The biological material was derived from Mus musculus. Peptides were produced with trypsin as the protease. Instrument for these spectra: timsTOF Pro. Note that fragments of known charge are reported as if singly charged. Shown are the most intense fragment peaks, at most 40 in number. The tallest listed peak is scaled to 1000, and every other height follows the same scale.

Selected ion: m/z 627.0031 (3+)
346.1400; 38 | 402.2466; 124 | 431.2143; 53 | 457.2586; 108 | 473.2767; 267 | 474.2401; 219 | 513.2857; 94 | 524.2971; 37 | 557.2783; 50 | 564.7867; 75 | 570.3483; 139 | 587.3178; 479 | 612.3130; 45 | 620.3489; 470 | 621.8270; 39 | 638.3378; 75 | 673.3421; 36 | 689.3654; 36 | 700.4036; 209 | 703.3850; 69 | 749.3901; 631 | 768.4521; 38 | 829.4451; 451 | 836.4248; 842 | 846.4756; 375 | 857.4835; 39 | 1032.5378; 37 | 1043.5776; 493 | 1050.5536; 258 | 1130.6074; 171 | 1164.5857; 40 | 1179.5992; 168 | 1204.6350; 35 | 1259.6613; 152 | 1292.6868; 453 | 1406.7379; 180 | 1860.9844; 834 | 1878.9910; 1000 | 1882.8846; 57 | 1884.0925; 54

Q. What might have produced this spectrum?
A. KDMVILEK[+86.0368]SEFANLR (good, 90%)

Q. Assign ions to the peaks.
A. 346.1400: DMV internal, 402.2466: y3, 431.2143: EK[+86.0368]S internal, 473.2767: y4, 474.2401: b4, 513.2857: b8-H2O²⁺, 570.3483: ILEK[+86.0368] internal, 587.3178: b5, 620.3489: y5, 638.3378: y10-NH3²⁺, 700.4036: b6, 703.3850: y11²⁺, 749.3901: y6, 829.4451: b7, 836.4248: y7, 1032.5378: y8-H2O, 1043.5776: b8, 1050.5536: y8, 1130.6074: b9, 1179.5992: y9, 1259.6613: b10, 1292.6868: y10, 1406.7379: b11, 1878.9910: prec

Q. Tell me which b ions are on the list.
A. b4, b5, b6, b7, b8, b9, b10 and b11.

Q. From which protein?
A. Coiled-coil domain-containing protein 90B, mitochondrial (Ccdc90b, Q8C3X2), residues 124 to 138.

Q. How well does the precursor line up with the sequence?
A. The m/z calculates to 627.0046, so the error is -2.5 ppm.